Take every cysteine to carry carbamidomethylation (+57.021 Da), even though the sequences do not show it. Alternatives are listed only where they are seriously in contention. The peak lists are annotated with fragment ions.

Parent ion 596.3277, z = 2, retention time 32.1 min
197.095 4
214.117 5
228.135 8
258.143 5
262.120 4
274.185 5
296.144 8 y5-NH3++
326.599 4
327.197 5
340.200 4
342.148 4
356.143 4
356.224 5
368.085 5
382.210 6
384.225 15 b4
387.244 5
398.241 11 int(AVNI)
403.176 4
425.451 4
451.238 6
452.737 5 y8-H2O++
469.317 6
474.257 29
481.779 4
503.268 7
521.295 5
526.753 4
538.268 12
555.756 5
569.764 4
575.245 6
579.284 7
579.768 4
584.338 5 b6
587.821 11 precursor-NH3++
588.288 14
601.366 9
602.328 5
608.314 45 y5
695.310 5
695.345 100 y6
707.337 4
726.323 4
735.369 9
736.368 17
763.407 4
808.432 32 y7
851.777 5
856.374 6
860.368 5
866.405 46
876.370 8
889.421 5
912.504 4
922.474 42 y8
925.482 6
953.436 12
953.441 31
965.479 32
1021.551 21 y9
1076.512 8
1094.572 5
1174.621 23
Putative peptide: VAVNISSAQFR (99%)
Formula: C52H86N16O16; Monoisotopic mass: 1190.6408 Da; Error: +0.1 ppm; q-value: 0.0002; Observed mass: 1190.641 Da; Residues whose order the peaks leave open: V1-A2, S7-R11
Probably co-isolated: VQVMFNPTEK/2 at m/z 596.81, with b2 at 228.135, y4 at 474.257, y6 at 735.369, y7 at 866.405, y8 at 965.479

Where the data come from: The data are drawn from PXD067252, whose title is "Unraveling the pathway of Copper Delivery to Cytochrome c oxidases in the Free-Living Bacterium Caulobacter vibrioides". Species of origin: Caulobacter vibrioides NA1000. Experimental condition: strain: NA1000; material: whole cells. Digestion enzyme: trypsin. MS used: timsTOF Pro.